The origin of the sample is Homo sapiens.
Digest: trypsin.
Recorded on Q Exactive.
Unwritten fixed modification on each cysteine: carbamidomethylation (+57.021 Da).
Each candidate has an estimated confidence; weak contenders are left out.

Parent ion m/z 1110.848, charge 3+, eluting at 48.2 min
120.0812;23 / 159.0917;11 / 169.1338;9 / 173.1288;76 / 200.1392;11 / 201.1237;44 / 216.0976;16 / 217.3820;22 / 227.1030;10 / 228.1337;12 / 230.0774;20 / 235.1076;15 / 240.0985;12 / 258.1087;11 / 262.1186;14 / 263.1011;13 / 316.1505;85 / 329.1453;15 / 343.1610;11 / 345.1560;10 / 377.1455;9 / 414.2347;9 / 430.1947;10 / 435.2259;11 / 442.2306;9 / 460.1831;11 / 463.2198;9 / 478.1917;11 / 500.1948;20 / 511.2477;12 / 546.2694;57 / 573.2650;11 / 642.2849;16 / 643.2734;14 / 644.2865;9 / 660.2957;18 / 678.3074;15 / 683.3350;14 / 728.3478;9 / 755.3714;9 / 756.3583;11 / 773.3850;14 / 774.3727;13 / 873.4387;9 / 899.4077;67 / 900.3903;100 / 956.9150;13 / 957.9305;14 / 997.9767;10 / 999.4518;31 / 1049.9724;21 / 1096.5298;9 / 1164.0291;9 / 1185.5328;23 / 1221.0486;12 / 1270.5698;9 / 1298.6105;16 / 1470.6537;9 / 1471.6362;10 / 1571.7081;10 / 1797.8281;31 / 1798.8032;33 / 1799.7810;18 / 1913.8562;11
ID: SLDFNTLVDNISVDPETGDLWVGCHPNGMK
Certainty: 0.99
Alternatives: nothing close
Mods: only the fixed ones
Monoisotopic mass: 3329.5333 Da
Observed mass: 3329.522 Da
Stretches of unproven order: S1-L2, N5-T6, D9-I11, S12-V13, P15-E16, G18-D19, G23-C24, P26-K30
What each peak is: imm(F) = 120.0812; imm(W) = 159.0917; a(2) = 173.1288; internal NI-CO = 200.1392; b(2) = 201.1237; internal NT = 216.0976; internal PE = 227.1030; internal NI = 228.1337; internal DN = 230.0774; internal DF-CO = 235.1076; internal FN = 262.1186; internal DF = 263.1011; b(3) = 316.1505; internal VDN = 329.1453; internal DNI = 343.1610; internal DFN = 377.1455; internal NISV = 414.2347; internal DNIS = 430.1947; a(4) = 435.2259; internal LVDN = 442.2306; b(4) = 463.2198; internal DFNT = 478.1917; y(5) = 546.2694; b(6)-H2O = 660.2957; b(6) = 678.3074; y(6) = 683.3350; b(7)-H2O = 773.3850; b(7)-NH3 = 774.3727; b(8)-NH3 = 873.4387; y(16) 2+ = 899.4077; y(8) = 900.3903; y(17) 2+ = 956.9150; y(9) = 999.4518; y(19) 2+ = 1049.9724; y(10) = 1185.5328; y(22) 2+ = 1221.0486; y(23) 2+ = 1270.5698; y(11) = 1298.6105; y(13) = 1470.6537; y(14) = 1571.7081; y(16) = 1797.8281